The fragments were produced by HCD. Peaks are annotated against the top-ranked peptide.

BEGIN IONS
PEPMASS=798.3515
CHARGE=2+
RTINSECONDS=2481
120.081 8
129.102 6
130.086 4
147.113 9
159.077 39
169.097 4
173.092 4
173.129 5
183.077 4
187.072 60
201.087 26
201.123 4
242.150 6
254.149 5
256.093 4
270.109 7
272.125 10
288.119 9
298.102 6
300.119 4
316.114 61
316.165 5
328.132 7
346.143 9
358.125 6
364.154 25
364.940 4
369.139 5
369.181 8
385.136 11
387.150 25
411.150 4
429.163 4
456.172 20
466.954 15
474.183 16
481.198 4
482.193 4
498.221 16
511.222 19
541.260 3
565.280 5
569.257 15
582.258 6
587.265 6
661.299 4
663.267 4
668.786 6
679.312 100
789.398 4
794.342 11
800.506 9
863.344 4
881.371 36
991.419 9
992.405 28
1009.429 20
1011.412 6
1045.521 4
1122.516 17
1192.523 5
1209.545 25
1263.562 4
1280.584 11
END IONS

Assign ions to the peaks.
511.222 y4; 582.258 y5; 679.312 y6; 794.342 y7; 881.371 y8; 1009.429 y9; 1122.516 y10; 1209.545 y11; 1280.584 y12; 187.072 b2; 316.114 b3; 387.150 b4; 474.183 b5; 587.265 b6; 991.419 y9-H2O; 992.405 y9-NH3; 1192.523 y11-NH3; 1263.562 y12-NH3; 298.102 b3-H2O; 369.139 b4-H2O; 456.172 b5-H2O; 569.257 b6-H2O; 159.077 a2; 288.119 a3; 169.097 internal PA; 173.092 internal AE-CO; 173.129 internal SL-CO; 201.087 internal AE; 201.123 internal SL; 242.150 internal LQ; 300.119 internal SDP; 316.165 internal PAF; 120.081 imm. F

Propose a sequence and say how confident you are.
DAEASLQSDPAFC[Carbamidomethyl]KG
Confidence in the match: probable, 90%

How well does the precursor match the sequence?
The calculated m/z is 798.3539, so the error is -3.1 ppm.

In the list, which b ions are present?
b2, b3, b4, b5 and b6.